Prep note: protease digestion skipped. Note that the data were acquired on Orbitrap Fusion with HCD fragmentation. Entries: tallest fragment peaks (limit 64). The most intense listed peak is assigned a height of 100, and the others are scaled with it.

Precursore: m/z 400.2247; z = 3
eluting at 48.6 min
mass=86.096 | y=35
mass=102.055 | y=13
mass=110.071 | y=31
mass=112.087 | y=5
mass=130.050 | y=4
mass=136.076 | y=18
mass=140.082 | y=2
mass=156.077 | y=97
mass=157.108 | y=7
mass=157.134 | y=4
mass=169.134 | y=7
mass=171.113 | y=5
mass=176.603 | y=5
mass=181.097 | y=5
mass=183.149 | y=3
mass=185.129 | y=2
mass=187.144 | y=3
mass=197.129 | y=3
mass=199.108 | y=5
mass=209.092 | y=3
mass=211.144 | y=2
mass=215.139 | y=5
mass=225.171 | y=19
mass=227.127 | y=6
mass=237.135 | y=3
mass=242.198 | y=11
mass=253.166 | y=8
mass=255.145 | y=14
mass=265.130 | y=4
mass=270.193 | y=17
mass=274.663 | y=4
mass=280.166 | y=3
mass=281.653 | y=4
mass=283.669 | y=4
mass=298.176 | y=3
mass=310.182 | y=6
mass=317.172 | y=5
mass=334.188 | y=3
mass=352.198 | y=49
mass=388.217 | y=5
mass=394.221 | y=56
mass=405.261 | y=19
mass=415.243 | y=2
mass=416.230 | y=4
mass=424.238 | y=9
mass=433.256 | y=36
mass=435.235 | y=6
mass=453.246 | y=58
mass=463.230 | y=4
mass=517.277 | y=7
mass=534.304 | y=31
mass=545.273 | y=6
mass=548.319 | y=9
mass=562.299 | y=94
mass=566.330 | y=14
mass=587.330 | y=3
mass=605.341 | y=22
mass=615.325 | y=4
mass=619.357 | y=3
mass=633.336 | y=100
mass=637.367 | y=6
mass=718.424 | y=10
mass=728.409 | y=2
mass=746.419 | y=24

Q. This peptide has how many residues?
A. Peptide length = 10 residues.

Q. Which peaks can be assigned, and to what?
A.
633.336,b(5)
156.077,y(1)
562.299,b(4)
453.246,y(4)
394.221,p-H2O+++
352.198,y(3)
433.256,b(3)
86.096,imm. L/I
110.071,imm. H
534.304,a(4)
746.419,b(6)
605.341,a(5)
405.261,a(3)
136.076,imm. Y
270.193,b(2)
255.145,y(2)
566.330,y(5)
102.055,imm. E
242.198,a(2)
718.424,a(6)
424.238,b(7)++
548.319,y(5)-H2O
253.166,b(2)-NH3
169.134,internal-PV-CO
227.127,y(4)++
637.367,y(6)
310.182,y(6)-H2O++
545.273,b(4)-NH3
435.235,y(4)-H2O
171.113,internal-TP-CO
112.087,imm. R-NH3
317.172,b(5)++
215.139,internal-LT
199.108,internal-TP
176.603,y(3)++
181.097,internal-TP-H2O
615.325,b(5)-H2O
416.230,b(3)-NH3
283.669,y(5)++
157.134,internal-AL-CO
274.663,y(5)-H2O++
281.653,b(4)++
619.357,y(6)-H2O
187.144,internal-LT-CO
237.135,y(2)-H2O
280.166,internal-TPV-H2O
334.188,y(3)-H2O
197.129,internal-PV
298.176,internal-TPV
728.409,b(6)-H2O
185.129,internal-AL
415.243,b(3)-H2O

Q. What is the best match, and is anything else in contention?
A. {"RLYEALTPVH": 0.99}

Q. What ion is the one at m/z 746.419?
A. The peak at m/z 746.419 is the ion b(6), which here means the first 6 residues (RLYEAL), charge 1+.

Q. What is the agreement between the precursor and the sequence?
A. The error is +1.4 ppm, given a calculated m/z of 400.2241.

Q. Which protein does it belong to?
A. Cleavage and polyadenylation specificity factor subunit 3 (CPSF3, Q9UKF6), residues 675 to 684.

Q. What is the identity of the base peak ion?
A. m/z 633.336 is assigned as b(5), that is, the first 5 residues (RLYEA), charge 1+.